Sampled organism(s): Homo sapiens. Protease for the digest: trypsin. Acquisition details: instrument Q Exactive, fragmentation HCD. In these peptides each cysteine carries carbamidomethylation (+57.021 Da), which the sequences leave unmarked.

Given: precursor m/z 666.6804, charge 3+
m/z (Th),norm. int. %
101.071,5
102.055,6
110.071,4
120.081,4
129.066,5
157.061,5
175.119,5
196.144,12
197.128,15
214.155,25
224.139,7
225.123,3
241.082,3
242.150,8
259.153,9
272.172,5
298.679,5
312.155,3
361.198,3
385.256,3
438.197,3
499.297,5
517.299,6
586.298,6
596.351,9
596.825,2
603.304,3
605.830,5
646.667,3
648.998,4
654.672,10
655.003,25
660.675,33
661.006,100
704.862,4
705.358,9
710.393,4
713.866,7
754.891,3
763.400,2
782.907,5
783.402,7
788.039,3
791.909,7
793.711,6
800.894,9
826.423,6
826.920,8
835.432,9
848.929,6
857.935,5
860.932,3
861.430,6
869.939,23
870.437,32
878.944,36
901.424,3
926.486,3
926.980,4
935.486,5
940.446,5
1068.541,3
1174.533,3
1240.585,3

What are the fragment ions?
* 175.119 = y1
* 361.198 = y2
* 517.299 = y3
* 259.153 = y3++
* 605.830 = y9++
* 713.866 = y11++
* 763.400 = y12++
* 791.909 = y13++
* 835.432 = y14++
* 878.944 = y15++
* 586.298 = y15+++
* 935.486 = y16++
* 242.150 = b2
* 596.825 = y9-H2O++
* 704.862 = y11-H2O++
* 705.358 = y11-NH3++
* 754.891 = y12-NH3++
* 782.907 = y13-H2O++
* 783.402 = y13-NH3++
* 826.423 = y14-H2O++
* 826.920 = y14-NH3++
* 869.939 = y15-H2O++
* 870.437 = y15-NH3++
* 926.486 = y16-H2O++
* 926.980 = y16-NH3++
* 224.139 = b2-H2O
* 225.123 = b2-NH3
* 312.155 = b3-NH3
* 101.071 = a1
* 214.155 = a2
* 660.675 = parent-H2O+++
* 661.006 = parent-NH3+++
* 102.055 = immonium E
* 110.071 = immonium H

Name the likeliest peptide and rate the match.
QLSSGVSEIRHTADRWR
Posterior probability: 99%